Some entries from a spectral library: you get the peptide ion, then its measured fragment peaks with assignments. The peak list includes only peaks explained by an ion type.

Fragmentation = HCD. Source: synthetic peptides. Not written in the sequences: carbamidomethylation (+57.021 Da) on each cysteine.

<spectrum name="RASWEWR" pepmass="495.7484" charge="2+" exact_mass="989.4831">
<mz_array>112.087 157.108 158.092 159.092 175.119 211.119 228.147 274.120 287.182 298.121 298.148 315.177 316.128 344.171 361.198 403.158 472.231 473.263 484.232 486.743 487.236 490.242 501.255 602.304 612.288 613.273 630.299 676.320 763.352 788.384 799.350 816.379 834.390</mz_array>
<intensity_array>0.135 0.096 0.180 0.413 0.510 0.083 0.027 0.042 0.021 0.028 0.028 0.058 0.022 0.210 1.000 0.024 0.029 0.135 0.074 0.069 0.594 0.046 0.188 0.502 0.025 0.273 0.868 0.064 0.231 0.127 0.026 0.111 0.325</intensity_array>
<ann>"imm(R-NH3)" "y1-H2O" "y1-NH3" "imm(W)" "y1" "b2-NH3" "b2" "internal-SW" "a3" "internal-WE-H2O" "b3-NH3" "b3" "internal-WE" "y2-NH3" "y2" "internal-SWE" "y3-H2O" "a4" "b4-NH3" "prec-H2O++" "prec-NH3++" "y3" "b4" "a5" "b5-H2O" "b5-NH3" "b5" "y4" "y5" "a6" "b6-NH3" "b6" "y6"</ann>
</spectrum>
Match confidence: 0.99

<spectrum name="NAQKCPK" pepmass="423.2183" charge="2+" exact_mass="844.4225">
<mz_array>101.071 129.102 147.112 158.091 186.086 244.164 366.195 404.191 414.706 532.288 643.313 660.349 731.376</mz_array>
<intensity_array>0.032 0.476 0.105 0.126 0.155 0.094 0.296 0.121 1.000 0.160 0.061 0.306 0.116</intensity_array>
<ann>"imm(Q)" "y1-H2O" "y1" "a2" "b2" "y2" "y6++" "y3" "prec-NH3++" "y4" "y5-NH3" "y5" "y6"</ann>
</spectrum>
Match confidence: 0.99

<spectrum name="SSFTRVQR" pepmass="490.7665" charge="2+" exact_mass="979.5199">
<mz_array>112.086 120.081 147.077 157.108 158.092 175.072 175.119 231.113 249.121 303.176 304.129 395.222 402.246 403.733 438.736 481.764 541.322 579.288 642.367 778.422 789.441 806.417 876.463</mz_array>
<intensity_array>0.207 1.000 0.413 0.084 0.077 0.277 0.989 0.106 0.090 0.142 0.182 0.225 0.241 0.131 0.083 0.322 0.315 0.163 0.855 0.170 0.448 0.294 0.152</intensity_array>
<ann>"imm(R-NH3)" "imm(F)" "a2" "y1-H2O" "y1-NH3" "b2" "y1" "internal-FT-H2O" "internal-FT" "y2" "b3-H2O" "y6-NH3++" "y3" "y6++" "y7-NH3++" "prec-H2O++" "y4-NH3" "b5" "y5-NH3" "a7" "y6-NH3" "b7" "y7-NH3"</ann>
</spectrum>
Match confidence: 0.95

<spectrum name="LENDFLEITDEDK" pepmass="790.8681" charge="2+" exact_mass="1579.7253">
<mz_array>147.112 215.139 243.133 262.138 357.175 377.144 391.181 472.203 490.227 506.207 591.278 601.254 602.245 607.257 619.272 669.804 704.357 715.324 720.339 732.351 734.321 781.870 831.371 844.375 849.383 861.394 957.443 962.466 974.471 1075.530 1109.532 1224.567 1338.605 1467.648</mz_array>
<intensity_array>0.077 0.430 0.897 0.133 0.190 0.079 0.111 0.370 0.065 0.254 0.095 0.074 0.097 0.623 0.262 0.228 0.099 0.132 0.628 0.229 0.099 0.922 0.071 0.124 0.820 0.249 0.085 0.917 0.163 0.092 0.518 0.262 1.000 0.094</intensity_array>
<ann>"y1" "a2" "b2" "y2" "b3" "internal-NDF" "y3" "b4" "internal-NDFL" "y4" "a5" "b5-H2O" "b5-NH3" "y5" "b5" "y11++" "a6" "b6-NH3" "y6" "b6" "y12++" "prec-H2O++" "y7-H2O" "b7-NH3" "y7" "b7" "b8-NH3" "y8" "b8" "b9" "y9" "y10" "y11" "y12"</ann>
</spectrum>
Match confidence: 0.99

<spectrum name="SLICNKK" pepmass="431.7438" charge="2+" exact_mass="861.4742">
<mz_array>129.102 130.087 133.043 147.113 173.128 201.123 243.146 246.127 257.199 274.121 275.081 275.208 331.686 372.226 388.229 389.251 403.173 516.263 532.259 549.280 645.344 662.366</mz_array>
<intensity_array>0.533 0.170 0.044 0.252 1.000 0.246 0.086 0.081 0.030 0.267 0.041 0.122 0.154 0.030 0.072 0.096 0.064 0.031 0.061 0.422 0.051 0.636</intensity_array>
<ann>"y1-H2O" "y1-NH3" "imm(C(cam))" "y1" "a2" "b2" "internal-NK" "internal-IC-CO" "y2-H2O" "internal-IC" "internal-CN" "y2" "y5++" "y3-NH3" "y6++" "y3" "internal-CNK" "internal-ICNK" "y4-NH3" "y4" "y5-NH3" "y5"</ann>
</spectrum>
Match confidence: 0.99